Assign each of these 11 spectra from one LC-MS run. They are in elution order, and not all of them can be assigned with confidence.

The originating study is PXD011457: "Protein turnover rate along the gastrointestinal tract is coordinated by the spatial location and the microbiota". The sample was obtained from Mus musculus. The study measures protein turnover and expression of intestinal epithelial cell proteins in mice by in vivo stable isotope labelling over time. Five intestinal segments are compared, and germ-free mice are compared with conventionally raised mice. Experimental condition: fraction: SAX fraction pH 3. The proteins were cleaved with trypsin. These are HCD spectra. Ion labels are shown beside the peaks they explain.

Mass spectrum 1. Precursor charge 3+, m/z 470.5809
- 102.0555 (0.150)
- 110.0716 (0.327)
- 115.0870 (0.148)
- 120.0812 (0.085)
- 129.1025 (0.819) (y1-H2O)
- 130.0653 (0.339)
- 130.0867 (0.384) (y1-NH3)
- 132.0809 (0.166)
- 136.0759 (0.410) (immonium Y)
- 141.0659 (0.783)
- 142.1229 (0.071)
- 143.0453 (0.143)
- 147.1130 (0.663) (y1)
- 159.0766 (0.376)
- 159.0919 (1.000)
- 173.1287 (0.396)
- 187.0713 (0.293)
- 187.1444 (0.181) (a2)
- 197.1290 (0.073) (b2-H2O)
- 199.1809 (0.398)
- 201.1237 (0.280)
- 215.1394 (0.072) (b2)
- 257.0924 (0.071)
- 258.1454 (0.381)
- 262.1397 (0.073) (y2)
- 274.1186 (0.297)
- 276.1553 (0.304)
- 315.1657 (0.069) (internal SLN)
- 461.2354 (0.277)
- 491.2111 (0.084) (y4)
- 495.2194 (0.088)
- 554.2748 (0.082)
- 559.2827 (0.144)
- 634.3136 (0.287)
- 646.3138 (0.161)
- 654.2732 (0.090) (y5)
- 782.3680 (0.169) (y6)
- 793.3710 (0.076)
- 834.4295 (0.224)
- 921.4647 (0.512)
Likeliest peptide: LTSLNVKYNN[+0.9840]DK
Confidence in the match: weak, 50%
Not ruled out: LTSLNVKYN[+0.9840]NDK [weak, 45%]
The site of the modification is ambiguous.

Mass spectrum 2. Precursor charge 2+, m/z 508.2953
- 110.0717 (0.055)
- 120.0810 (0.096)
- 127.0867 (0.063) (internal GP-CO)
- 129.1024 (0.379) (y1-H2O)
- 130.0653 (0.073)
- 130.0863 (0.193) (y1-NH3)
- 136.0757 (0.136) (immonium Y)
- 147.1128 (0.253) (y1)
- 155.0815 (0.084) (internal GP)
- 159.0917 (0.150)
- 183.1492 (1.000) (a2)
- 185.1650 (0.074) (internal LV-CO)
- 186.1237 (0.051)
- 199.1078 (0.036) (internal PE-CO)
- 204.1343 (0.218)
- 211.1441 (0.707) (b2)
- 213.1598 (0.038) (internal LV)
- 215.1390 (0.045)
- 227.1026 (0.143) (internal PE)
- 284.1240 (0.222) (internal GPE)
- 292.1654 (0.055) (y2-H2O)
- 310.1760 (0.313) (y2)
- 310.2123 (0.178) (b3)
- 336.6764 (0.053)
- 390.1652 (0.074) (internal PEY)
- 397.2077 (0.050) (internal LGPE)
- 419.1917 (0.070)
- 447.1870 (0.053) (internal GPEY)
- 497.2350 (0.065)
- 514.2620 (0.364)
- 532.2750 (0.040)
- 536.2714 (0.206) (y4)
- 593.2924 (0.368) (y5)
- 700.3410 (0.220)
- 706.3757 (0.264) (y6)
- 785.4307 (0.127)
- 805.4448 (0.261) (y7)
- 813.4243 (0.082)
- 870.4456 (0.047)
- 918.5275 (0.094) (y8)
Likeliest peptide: PLVLGPEYK
Confidence in the match: very strong, 99%
Not ruled out: n/a
Error: +1.0 ppm
Explained intensity: 75%
Bonds covered: 7 of 8

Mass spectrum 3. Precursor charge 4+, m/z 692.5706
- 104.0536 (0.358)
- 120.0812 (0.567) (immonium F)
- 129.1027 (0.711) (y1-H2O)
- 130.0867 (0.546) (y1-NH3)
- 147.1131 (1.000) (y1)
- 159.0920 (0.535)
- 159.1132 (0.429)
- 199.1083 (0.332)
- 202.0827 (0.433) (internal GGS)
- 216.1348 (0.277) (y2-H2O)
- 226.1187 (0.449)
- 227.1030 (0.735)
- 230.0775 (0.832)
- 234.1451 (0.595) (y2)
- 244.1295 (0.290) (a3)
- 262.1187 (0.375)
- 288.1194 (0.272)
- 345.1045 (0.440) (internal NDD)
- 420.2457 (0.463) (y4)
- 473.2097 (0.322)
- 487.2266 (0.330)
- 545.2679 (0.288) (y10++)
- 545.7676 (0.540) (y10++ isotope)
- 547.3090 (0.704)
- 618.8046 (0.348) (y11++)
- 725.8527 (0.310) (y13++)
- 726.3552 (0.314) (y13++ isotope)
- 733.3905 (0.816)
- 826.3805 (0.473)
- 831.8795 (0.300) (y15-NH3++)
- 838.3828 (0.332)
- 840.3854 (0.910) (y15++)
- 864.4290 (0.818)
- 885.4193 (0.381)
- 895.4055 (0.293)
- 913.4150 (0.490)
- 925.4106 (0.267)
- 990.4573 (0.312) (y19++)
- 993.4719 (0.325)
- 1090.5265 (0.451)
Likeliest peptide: N[+0.9840]GVGNSSGLGGSVNDDVFSSSRHDSVSK picked at isotope +1
Confidence in the match: moderate, 75%
Not ruled out: NGVGN[+0.9840]SSGLGGSVNDDVFSSSRHDSVSK picked at isotope +1 [very weak, 15%]

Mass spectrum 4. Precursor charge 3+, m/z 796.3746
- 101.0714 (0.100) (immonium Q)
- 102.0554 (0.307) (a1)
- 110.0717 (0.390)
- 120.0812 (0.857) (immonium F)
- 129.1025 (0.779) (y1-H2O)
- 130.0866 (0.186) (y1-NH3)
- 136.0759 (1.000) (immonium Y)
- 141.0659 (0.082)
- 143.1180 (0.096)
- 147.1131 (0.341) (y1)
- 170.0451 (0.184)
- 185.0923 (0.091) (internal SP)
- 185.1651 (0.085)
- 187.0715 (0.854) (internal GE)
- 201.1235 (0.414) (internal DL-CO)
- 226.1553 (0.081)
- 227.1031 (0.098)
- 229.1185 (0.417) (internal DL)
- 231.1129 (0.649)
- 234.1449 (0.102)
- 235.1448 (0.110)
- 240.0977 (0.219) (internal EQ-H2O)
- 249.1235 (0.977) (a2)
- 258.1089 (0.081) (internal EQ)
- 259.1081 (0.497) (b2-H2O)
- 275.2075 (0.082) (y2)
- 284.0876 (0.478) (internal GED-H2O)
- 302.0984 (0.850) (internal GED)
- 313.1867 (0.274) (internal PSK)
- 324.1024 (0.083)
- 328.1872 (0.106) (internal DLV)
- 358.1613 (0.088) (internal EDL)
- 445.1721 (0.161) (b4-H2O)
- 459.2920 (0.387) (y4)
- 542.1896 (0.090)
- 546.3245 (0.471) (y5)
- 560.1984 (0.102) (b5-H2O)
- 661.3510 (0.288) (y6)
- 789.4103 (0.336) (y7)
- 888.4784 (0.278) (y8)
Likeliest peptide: EFGEDLVEQNSSYVQDSPSKK picked at isotope +1
Confidence in the match: strong, 90%
Not ruled out: n/a
Explained intensity: 84%
Bonds covered: 7 of 20

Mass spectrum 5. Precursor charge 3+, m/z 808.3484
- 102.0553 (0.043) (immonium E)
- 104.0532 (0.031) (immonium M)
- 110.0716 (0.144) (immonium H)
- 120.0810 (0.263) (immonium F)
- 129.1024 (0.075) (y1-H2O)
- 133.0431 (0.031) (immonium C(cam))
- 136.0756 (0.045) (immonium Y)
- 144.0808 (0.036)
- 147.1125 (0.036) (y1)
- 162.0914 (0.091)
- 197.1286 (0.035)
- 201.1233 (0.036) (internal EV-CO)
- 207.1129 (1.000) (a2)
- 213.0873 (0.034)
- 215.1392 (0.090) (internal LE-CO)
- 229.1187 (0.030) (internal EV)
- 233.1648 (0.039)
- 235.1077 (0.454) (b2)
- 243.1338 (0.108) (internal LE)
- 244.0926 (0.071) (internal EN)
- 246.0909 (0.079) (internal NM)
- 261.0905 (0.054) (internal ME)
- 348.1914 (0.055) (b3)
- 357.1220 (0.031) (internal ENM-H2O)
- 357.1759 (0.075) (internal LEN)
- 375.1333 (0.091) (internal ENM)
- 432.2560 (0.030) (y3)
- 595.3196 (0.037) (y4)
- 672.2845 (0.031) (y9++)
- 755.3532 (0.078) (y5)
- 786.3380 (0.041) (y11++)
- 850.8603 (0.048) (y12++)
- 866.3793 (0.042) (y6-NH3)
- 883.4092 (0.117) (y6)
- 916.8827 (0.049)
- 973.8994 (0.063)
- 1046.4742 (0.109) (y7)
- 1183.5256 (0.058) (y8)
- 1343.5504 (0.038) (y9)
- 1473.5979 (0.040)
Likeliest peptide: SFLENMEVEC[+57.0215]HYQC[+57.0215]YREK picked at isotope +1
Confidence in the match: strong, 95%
Not ruled out: n/a
Explained intensity: 90%
Bonds covered: 12 of 17

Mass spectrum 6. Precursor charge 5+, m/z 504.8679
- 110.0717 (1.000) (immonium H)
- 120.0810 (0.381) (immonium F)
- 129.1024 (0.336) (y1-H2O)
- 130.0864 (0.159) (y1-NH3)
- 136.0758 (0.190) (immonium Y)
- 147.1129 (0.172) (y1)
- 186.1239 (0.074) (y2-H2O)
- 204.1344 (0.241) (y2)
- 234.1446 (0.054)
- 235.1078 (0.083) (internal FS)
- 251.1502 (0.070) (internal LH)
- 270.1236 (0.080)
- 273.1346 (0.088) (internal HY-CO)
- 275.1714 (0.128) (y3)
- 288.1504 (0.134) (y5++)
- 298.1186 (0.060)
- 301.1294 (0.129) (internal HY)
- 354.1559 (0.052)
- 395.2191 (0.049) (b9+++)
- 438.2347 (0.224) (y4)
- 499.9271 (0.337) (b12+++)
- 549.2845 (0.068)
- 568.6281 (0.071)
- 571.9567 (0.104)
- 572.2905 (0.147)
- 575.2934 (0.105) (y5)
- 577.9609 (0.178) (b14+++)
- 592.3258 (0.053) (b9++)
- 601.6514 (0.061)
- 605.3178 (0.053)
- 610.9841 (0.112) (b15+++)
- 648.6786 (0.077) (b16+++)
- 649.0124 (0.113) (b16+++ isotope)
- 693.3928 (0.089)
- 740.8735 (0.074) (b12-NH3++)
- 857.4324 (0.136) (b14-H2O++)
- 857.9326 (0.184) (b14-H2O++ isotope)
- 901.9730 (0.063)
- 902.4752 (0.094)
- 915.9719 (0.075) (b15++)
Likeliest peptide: FQRPRNLRDQADFSVLHYAGK picked at isotope +2
Confidence in the match: strong, 90%
Not ruled out: n/a
Explained intensity: 83%
Bonds covered: 9 of 20

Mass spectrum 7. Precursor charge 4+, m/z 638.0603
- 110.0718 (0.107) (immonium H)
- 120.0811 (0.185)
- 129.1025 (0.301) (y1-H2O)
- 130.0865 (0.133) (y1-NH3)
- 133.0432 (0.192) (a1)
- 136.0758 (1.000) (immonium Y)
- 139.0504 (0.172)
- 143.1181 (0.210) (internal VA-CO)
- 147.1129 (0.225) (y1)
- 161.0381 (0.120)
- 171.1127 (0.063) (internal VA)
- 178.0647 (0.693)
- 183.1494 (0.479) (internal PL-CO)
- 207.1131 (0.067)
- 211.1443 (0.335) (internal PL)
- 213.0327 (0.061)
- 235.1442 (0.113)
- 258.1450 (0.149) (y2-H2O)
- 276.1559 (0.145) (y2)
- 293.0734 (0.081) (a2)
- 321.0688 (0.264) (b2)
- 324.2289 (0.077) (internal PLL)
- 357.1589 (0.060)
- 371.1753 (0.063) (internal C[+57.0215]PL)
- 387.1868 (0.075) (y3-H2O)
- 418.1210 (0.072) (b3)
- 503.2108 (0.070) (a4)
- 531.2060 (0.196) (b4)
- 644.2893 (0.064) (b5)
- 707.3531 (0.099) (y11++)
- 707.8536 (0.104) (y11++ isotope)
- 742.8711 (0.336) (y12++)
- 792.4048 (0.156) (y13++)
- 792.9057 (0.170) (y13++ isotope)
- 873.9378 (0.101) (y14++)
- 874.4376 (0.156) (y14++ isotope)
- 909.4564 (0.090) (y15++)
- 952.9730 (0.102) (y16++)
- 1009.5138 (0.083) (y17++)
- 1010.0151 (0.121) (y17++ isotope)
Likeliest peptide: C[+57.0215]C[+57.0215]PLLSAYVASHRIEKEEEEK picked at isotope +1
Confidence in the match: very strong, 99%
Not ruled out: n/a
Explained intensity: 80%
Bonds covered: 11 of 20

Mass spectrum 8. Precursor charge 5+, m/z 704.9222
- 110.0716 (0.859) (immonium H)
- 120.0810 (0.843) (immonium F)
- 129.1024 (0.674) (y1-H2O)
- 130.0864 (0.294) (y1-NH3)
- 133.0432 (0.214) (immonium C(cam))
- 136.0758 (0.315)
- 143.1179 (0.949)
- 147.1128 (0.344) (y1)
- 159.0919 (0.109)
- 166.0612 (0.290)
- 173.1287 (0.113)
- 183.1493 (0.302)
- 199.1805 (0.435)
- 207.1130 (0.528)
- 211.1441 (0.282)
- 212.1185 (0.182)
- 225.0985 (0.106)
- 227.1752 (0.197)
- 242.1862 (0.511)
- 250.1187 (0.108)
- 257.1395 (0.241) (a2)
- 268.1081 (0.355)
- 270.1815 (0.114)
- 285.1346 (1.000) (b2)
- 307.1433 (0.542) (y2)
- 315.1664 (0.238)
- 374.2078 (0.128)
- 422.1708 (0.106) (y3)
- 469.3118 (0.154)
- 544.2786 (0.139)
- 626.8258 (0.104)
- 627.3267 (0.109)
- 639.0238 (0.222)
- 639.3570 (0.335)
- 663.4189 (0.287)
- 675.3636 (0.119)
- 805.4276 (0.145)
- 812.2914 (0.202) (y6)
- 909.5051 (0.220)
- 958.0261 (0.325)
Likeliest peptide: FHSFEDQLRGAGFGPEHNRHC[+57.0215]LLTC[+57.0215]EDC[+57.0215]K picked at isotope +3
Confidence in the match: weak, 60%
Not ruled out: n/a

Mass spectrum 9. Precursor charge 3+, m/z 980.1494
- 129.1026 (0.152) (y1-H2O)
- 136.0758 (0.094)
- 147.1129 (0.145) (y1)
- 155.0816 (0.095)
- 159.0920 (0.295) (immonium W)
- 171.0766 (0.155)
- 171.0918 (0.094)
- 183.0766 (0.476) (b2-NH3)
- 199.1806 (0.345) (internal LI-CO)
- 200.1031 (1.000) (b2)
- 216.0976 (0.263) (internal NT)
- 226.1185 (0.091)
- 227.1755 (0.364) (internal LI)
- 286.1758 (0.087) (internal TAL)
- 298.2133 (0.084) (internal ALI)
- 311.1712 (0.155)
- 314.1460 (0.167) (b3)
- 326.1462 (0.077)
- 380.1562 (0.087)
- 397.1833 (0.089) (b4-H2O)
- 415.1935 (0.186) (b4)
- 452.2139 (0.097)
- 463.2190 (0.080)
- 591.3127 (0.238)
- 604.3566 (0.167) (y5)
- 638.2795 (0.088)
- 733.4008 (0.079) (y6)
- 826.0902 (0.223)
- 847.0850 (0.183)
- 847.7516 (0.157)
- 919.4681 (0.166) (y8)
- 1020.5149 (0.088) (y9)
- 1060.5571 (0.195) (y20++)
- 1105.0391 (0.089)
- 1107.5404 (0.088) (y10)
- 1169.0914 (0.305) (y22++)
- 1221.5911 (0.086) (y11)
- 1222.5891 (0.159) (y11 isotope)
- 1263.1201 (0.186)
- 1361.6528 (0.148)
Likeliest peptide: AQNTWGC[+57.0215]GSSLRTALINSTGEEVAMRK picked at isotope +1
Confidence in the match: strong, 90%
Not ruled out: n/a
Explained intensity: 68%
Bonds covered: 12 of 26

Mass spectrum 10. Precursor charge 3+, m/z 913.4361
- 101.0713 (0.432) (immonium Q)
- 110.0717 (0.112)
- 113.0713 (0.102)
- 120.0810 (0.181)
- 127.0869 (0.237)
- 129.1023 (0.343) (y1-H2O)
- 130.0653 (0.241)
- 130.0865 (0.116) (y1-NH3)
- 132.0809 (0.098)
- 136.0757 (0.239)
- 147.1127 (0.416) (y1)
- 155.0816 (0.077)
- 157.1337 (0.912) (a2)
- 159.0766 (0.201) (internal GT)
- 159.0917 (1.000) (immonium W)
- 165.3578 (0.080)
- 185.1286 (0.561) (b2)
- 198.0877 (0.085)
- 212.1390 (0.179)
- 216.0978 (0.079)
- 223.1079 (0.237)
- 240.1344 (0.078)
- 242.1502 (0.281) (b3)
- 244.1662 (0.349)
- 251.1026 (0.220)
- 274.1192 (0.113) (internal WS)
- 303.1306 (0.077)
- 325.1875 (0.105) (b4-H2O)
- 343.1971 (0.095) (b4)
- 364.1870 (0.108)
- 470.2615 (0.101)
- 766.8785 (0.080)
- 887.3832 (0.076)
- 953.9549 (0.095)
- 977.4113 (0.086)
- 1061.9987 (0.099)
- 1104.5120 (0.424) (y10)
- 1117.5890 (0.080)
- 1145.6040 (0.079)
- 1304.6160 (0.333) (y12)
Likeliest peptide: ALGTWSTDSWTQVSLPC[+57.0215]RGSPSSEK picked at isotope +1
Confidence in the match: moderate, 80%
Not ruled out: ALGTWSTDSWTQ[+0.9840]VSLPC[+57.0215]RGSPSSEK [very weak, 10%]
A deamidated peptide is hard to tell from a heavier isotope of the unmodified one.

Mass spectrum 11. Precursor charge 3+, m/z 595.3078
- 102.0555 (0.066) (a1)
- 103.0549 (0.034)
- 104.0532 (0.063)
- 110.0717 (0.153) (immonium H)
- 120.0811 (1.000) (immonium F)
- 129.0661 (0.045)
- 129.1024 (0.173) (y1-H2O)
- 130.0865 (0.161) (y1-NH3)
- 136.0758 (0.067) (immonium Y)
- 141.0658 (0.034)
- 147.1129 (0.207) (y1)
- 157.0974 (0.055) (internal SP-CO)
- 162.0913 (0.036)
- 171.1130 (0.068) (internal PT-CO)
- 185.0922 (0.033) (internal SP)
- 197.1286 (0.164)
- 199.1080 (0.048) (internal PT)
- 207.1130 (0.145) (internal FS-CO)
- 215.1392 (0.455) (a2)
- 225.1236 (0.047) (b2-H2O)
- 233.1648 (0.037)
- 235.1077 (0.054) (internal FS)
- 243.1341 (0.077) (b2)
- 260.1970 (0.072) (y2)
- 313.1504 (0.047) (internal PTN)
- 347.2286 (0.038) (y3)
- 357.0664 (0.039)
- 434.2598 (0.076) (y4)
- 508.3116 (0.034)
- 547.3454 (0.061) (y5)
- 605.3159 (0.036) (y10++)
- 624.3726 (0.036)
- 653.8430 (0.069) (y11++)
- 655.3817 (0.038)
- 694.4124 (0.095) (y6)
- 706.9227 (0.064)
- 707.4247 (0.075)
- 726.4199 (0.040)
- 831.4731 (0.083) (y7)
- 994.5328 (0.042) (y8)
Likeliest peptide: ELFSPTNYHFLSSLK picked at isotope +1
Confidence in the match: very strong, 99%
Not ruled out: n/a
Explained intensity: 82%
Bonds covered: 11 of 14